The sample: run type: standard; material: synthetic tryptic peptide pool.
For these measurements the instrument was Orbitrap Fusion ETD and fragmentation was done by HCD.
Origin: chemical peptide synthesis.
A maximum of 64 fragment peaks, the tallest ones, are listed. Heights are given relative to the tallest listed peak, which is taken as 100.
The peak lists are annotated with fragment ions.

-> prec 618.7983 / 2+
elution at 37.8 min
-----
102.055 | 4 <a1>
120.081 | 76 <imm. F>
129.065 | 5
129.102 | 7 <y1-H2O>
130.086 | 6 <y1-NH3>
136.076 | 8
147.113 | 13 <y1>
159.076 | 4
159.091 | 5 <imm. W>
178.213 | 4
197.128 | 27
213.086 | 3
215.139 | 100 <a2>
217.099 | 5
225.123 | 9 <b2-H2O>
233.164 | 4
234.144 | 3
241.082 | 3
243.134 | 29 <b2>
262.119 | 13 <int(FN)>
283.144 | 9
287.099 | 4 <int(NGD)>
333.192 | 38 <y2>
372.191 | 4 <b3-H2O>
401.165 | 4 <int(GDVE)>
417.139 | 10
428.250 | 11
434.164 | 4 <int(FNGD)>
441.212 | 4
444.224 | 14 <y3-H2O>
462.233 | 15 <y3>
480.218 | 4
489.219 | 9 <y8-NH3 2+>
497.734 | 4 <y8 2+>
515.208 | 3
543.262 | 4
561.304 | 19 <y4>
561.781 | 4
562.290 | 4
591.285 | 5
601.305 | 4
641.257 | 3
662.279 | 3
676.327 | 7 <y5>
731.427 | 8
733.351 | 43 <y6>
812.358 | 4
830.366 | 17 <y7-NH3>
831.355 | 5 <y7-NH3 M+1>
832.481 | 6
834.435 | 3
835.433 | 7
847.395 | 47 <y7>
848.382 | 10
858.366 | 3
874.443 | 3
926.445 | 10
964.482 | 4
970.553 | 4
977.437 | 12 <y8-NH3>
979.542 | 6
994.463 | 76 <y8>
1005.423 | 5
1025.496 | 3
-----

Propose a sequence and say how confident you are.
1) EIFNGDVEWK	99%

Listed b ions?
b2.

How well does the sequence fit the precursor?
Expected m/z 618.7984; deviation -0.2 ppm.

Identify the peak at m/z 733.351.
m/z 733.351 is due to y6, that is, the last 6 residues (GDVEWK), charge 1+.